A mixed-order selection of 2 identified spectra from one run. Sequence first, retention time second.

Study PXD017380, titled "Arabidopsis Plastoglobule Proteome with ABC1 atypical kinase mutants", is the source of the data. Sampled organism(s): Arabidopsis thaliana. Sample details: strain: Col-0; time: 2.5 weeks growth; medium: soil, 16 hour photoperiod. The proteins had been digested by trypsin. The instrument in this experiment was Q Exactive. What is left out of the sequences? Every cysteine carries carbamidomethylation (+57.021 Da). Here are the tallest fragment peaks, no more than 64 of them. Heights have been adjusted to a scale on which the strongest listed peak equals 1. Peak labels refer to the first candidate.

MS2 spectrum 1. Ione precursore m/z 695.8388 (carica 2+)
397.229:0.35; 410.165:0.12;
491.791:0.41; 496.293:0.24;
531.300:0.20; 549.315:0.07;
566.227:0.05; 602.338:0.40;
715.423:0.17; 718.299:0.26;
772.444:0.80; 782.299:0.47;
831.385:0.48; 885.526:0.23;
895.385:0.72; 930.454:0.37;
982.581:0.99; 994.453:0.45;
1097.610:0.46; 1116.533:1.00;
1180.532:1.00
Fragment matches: 566.227 y4, 782.299 y6 +SE, 895.385 y7 +I, 994.453 y8 +V, 1180.532 y9 +W, 397.229 b3 +PIW, 496.293 b4 +V, 718.299 y6-64, 831.385 y7-64, 930.454 y8-64, 1116.533 y9-64
Leading candidate: PIWVISEDM[Oxidation]ER (99%)
Recorded at 36.5 min

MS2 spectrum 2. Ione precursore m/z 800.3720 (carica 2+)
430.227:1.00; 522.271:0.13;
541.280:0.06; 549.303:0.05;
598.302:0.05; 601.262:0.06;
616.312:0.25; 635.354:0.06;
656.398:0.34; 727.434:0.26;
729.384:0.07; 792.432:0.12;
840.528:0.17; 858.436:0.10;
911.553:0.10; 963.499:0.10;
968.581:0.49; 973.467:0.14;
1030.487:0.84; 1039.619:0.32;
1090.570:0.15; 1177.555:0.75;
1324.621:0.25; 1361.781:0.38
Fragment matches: 430.227 y4, 616.312 y5 +W, 729.384 y6 +L, 858.436 y7 +E, 973.467 y8 +D, 1030.487 y9 +G, 1177.555 y10 +F, 1324.621 y11 +F, 598.302 y5-18
Leading candidate: TSSFFGDELWPADK (99%)
Recorded at 41.7 min